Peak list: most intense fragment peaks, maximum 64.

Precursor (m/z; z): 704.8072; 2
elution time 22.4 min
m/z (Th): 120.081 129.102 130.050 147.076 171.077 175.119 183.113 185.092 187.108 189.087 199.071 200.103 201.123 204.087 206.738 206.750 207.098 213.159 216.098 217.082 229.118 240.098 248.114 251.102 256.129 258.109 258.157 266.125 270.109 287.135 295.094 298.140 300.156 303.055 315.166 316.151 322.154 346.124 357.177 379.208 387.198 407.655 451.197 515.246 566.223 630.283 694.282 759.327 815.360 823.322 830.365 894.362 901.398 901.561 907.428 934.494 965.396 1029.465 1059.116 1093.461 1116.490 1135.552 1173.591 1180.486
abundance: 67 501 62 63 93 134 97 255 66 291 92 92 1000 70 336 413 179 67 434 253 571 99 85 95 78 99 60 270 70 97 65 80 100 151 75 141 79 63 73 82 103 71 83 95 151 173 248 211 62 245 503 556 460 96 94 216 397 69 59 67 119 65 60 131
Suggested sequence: DLSQAAEQDEM[Oxidation]R 0.99
Mods: oxidation on M11 | Molecular formula: C54H89N17O25S | Theoretical neutral mass: 1407.5936 Da | Precursor mass error: +4.4 ppm | Explained intensity: 51% | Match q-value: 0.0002 | Protein match: Somatostatin (SST, P61278) | Position in protein: 72-83 | Precursor neutral mass: 1407.600 Da | Residues the ladder does not order: D1-L2
Peak assignments:
m/z 175.119: y1
m/z 322.154: y2
m/z 451.197: y3
m/z 566.223: y4
m/z 694.282: y5
m/z 823.322: y6
m/z 894.362: y7
m/z 965.396: y8
m/z 1093.461: y9
m/z 1180.486: y10
m/z 229.118: b2
m/z 316.151: b3
m/z 515.246: b5
m/z 258.157: y2-CH4SO
m/z 387.198: y3-CH4SO
m/z 630.283: y5-CH4SO
m/z 759.327: y6-CH4SO
m/z 830.365: y7-CH4SO
m/z 901.398: y8-CH4SO
m/z 1029.465: y9-CH4SO
m/z 1116.490: y10-CH4SO
m/z 298.140: b3-H2O
m/z 201.123: a2
m/z 287.135: SQA internal

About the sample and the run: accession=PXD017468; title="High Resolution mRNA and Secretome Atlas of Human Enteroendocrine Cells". Source species: Homo sapiens. Experimental condition: material: organoid conditioned medium; treatment: forskolin; dose: 10 µM; time: 24 h secretion after 5 days differentiation; extract: 10 kDa filtrate, endogenous peptides. The protein sample was treated with trypsin for digestion. Recorded with HCD fragmentation (instrument: Q Exactive HF).